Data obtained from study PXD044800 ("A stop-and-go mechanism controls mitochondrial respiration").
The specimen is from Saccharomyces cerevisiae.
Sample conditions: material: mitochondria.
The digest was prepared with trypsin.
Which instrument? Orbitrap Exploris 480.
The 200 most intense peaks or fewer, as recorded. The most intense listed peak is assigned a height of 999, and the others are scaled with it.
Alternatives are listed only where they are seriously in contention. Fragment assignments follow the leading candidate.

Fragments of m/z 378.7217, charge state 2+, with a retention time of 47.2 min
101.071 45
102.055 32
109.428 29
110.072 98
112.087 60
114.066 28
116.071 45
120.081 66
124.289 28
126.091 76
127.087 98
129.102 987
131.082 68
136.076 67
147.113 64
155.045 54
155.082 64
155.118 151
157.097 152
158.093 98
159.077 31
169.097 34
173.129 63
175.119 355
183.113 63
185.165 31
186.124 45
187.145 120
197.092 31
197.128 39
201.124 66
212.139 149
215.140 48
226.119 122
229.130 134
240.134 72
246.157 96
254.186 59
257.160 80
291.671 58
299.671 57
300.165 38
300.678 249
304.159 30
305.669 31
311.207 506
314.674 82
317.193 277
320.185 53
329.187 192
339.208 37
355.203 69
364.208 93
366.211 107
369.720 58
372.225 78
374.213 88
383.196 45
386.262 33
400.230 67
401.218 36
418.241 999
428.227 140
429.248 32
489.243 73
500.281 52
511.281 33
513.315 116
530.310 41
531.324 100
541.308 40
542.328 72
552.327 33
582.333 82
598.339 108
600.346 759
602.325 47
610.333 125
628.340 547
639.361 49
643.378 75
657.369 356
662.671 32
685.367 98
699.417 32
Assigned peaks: y1 +R (175.119), y2 +A (246.157), y3 +A (317.193), y4 +T (418.241), y5 +L (531.324), y6 +S(-18.01) (600.346), y6²⁺ (300.678), y7 +V (699.417), b2 +GV (157.097), b3 +S(-18.01) (226.119), b4 +L (339.208), b6 +TA (511.281), y1-NH3 (158.093), y2-NH3 (229.130), y3-NH3 (300.165), y4-H2O (400.230), y4-NH3 (401.218), y5-H2O (513.315), y5-H2O²⁺ (257.160), y6-H2O²⁺ (291.671), a2 (129.102), a4 (311.207), precursor-H2O²⁺ (369.720), int S(-18.01)L-CO (155.118), int VS(-18.01) (169.097), int S(-18.01)L (183.113), int LT-CO (187.145), int LT-H2O (197.128), int LT (215.140), immonium R-NH3 (112.087)
Call: GVS(-18.01)LTAAR
Probability: 85%
Could also be: something else [15%]
Formula: C32H57N11O10 | Matched intensity: 57% | Source protein: Succinate/fumarate mitochondrial transporter (SFC1, P33303) | Location: 177-184 | Order taken from the database: none